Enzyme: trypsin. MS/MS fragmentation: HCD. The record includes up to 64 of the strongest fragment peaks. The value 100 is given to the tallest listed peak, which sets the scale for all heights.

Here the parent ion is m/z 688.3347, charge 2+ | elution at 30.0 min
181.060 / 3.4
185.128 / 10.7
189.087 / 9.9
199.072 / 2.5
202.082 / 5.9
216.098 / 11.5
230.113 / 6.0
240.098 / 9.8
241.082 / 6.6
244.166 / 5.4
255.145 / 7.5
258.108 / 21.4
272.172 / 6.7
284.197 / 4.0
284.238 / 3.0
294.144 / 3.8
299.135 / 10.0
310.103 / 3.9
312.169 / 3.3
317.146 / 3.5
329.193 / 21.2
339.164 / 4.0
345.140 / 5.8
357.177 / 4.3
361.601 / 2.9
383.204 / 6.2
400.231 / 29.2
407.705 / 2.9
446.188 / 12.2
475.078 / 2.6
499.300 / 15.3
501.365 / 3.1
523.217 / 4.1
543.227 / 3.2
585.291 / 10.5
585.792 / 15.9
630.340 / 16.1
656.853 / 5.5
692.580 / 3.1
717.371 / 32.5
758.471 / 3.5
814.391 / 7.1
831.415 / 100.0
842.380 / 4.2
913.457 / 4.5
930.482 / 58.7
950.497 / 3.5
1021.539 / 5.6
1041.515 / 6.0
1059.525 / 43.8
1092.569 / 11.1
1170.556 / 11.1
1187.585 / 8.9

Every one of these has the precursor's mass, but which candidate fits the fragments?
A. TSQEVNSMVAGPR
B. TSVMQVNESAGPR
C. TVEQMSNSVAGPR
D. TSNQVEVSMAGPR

A; TSQEVNSMVAGPR. Compare the matched b and y ions: 13 for A, 5 for B, 4 for C and 6 for D.

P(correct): 0.99
Assigned peaks: 189.087 b2+, 202.082 internal NS, 216.098 internal SQ, 230.113 internal QE-CO, 240.098 internal QE-H2O, 255.145 y2-NH3+, 258.108 internal QE, 272.172 y2+, 299.135 b3-H2O+, 312.169 y3-NH3+, 317.146 b3+, 329.193 y3+, 339.164 internal QEV-H2O, 345.140 internal SQE, 357.177 internal QEV, 383.204 y4-NH3+, 400.231 y4+, 446.188 b4+, 499.300 y5+, 585.291 y11-H2O++, 630.340 y6+, 717.371 y7+, 814.391 y8-NH3+, 831.415 y8+, 913.457 y9-NH3+, 930.482 y9+, 1041.515 y10-H2O+, 1059.525 y10+, 1170.556 y11-NH3+, 1187.585 y11+